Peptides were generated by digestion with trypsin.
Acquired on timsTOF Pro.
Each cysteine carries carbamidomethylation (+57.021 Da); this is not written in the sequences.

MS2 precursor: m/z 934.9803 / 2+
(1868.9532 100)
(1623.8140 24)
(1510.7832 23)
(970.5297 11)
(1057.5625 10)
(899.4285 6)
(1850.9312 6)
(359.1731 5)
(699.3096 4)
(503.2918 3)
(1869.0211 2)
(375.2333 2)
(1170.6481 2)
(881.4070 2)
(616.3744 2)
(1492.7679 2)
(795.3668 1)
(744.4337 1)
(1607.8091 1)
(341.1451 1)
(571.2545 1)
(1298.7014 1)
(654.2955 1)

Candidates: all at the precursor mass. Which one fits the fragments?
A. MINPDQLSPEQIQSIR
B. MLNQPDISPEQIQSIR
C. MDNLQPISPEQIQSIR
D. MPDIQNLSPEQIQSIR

Choose A, MINPDQLSPEQIQSIR. b and y ions matched to peaks: 13 for A, 11 for B, 9 for C and 9 for D.

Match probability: 99%
Peak assignments: y3 at 375.2333 | y4 at 503.2918 | y5 at 616.3744 | y6 at 744.4337 | y8 at 970.5297 | y9 at 1057.5625 | y10 at 1170.6481 | y11 at 1298.7014 | y13 at 1510.7832 | b3 at 359.1731 | b5 at 571.2545 | b6 at 699.3096 | b8 at 899.4285 | y13-H2O at 1492.7679 | y14-NH3 at 1607.8091 | b7-NH3 at 795.3668 | b8-H2O at 881.4070 | prec at 1868.9532 | int. PDQ at 341.1451